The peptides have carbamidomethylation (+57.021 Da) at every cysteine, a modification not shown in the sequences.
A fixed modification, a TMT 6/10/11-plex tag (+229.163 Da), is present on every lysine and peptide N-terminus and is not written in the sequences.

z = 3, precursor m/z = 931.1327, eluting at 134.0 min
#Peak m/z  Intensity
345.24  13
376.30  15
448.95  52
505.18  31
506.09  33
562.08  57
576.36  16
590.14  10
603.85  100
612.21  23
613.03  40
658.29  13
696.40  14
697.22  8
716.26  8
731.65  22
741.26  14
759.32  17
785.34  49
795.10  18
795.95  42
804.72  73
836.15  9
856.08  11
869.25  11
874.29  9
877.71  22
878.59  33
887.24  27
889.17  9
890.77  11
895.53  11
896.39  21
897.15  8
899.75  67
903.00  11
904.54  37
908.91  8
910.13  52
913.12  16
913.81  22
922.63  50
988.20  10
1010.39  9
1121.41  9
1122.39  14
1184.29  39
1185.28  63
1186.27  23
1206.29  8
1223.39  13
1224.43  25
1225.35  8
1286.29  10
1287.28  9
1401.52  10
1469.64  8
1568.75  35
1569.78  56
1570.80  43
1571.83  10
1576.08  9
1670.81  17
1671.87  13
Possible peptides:
1. DPSETHILTPASEPVFYQVM(+15.99)ER | 0.99
Elemental formula: C121[13C]4H192N29[15N]O40S
Theoretical neutral mass: 2790.3737 Da
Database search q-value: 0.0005
Protein's organism: Homo sapiens
Precursor neutral mass: 2790.376 Da
Order not fixed by the main ion series: P2-E4, P10-A11, S12-E13, P14-Q18, V19-R22
Fragment annotation: b1 at 345.24, b6²⁺ at 448.95, b7²⁺ at 505.18, b8²⁺ at 562.08, b9²⁺ at 612.21, b4 at 658.29, b11²⁺ at 696.40, b5-H2O at 741.26, b5 at 759.32, y13²⁺ at 785.34, b13²⁺ at 804.72, b6 at 896.39, b18²⁺ at 1121.41, y9 at 1184.29, y21²⁺ at 1224.43, y13 at 1568.75

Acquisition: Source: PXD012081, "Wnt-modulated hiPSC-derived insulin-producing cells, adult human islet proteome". Taxonomy: Homo sapiens. Protease used: trypsin. Fragmentation: CID; instrument: Orbitrap Fusion. Fragment masses are of low resolution, good to about 0.5 m/z.